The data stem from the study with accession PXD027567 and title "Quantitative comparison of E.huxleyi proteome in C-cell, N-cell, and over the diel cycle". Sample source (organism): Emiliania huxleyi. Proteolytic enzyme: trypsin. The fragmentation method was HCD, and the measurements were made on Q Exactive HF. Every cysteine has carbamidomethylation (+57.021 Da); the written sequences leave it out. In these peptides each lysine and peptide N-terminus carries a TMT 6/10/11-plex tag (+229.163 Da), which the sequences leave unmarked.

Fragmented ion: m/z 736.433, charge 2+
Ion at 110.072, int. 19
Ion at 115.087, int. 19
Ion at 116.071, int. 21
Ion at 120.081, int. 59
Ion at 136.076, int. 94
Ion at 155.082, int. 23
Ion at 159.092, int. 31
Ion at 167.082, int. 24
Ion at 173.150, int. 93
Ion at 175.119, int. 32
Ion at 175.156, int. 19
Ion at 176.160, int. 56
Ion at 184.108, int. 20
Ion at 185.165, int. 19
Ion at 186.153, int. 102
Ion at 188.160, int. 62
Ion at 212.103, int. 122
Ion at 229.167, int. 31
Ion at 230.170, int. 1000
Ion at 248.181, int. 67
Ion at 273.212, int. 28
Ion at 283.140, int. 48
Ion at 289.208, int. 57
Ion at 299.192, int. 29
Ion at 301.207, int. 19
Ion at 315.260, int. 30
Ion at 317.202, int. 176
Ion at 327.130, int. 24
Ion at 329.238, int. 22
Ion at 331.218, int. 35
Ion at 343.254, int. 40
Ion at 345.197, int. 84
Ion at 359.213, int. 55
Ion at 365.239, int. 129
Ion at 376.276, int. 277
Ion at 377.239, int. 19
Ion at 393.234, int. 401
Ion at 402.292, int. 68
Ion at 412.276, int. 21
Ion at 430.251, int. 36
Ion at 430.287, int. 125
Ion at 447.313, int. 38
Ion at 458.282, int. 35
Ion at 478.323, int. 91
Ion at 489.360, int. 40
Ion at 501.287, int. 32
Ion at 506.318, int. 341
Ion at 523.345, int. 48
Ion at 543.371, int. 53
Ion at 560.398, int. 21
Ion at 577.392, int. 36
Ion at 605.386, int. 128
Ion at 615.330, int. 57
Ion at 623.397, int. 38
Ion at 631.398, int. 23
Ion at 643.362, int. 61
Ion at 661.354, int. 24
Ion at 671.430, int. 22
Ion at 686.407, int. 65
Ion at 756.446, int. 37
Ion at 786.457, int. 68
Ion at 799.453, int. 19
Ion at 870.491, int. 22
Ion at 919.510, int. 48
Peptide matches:
#1 SILQDYFK - secure
Modifications: only the fixed ones | Calculated mass: 1470.8488 Da | Explained intensity: 50% | Bonds covered: 7 of 7 | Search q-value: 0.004 | From protein: 40S ribosomal protein S12 (EHUX00137_LOCUS3954, R1CH68) | Residues: 134-141 | Taxon: Emiliania huxleyi | Peptide ends: one end was not made by the enzyme
Assignments:
230.170: tag ion
506.318: y2-NH3+
376.276: y1+
317.202: b1+
430.287: b2+
136.076: Y immonium
402.292: a2+
786.457: b5+
686.407: y3+
120.081: F immonium
289.208: a1+
543.371: b3+
523.345: y2+
671.430: b4+
412.276: b2-H2O+